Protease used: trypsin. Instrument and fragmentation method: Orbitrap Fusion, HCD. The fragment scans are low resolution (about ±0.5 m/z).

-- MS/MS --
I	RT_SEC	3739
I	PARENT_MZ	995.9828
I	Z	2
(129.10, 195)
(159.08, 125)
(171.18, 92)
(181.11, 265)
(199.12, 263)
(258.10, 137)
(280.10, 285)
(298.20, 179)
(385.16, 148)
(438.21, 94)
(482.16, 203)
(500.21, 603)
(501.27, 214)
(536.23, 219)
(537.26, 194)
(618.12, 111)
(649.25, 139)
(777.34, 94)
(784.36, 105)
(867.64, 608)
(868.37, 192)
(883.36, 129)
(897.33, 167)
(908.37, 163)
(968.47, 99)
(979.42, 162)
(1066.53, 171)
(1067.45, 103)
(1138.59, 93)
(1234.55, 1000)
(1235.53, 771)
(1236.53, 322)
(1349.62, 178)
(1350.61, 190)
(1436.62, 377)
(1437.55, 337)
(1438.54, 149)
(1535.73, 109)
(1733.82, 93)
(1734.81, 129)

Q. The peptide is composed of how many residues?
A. Residues: 20.

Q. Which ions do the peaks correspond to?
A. 536.23 = y(5), 649.25 = y(6) +L, 777.34 = y(7) +Q, 908.37 = y(8) +M, 979.42 = y(9) +A, 1066.53 = y(10) +S, 1234.55 = y(12) +PA, 618.12 = y(12)++, 1349.62 = y(13) +D, 1436.62 = y(14) +S, 1535.73 = y(15) +V, 1733.82 = y(17) +PT, 867.64 = y(17)++, 159.08 = b(2) +SA, 258.10 = b(3) +V, 129.10 = y(1)-H2O, 438.21 = b(5)-H2O, 1067.45 = y(10) M+1, 1235.53 = y(12) M+1, 1437.55 = y(14) M+1

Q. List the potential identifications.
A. SAVPTVSDPASAMQLGQCTK
Estimated probability: 99%

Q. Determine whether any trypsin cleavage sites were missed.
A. Zero.

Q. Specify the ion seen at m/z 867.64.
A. Assignment for m/z 867.64: y(17)++, i.e. the last 17 residues (PTVSDPASAMQLGQCTK), charge 2+.

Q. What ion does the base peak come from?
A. It is y(12) at m/z 1234.55: the last 12 residues (PASAMQLGQCTK), charge 1+.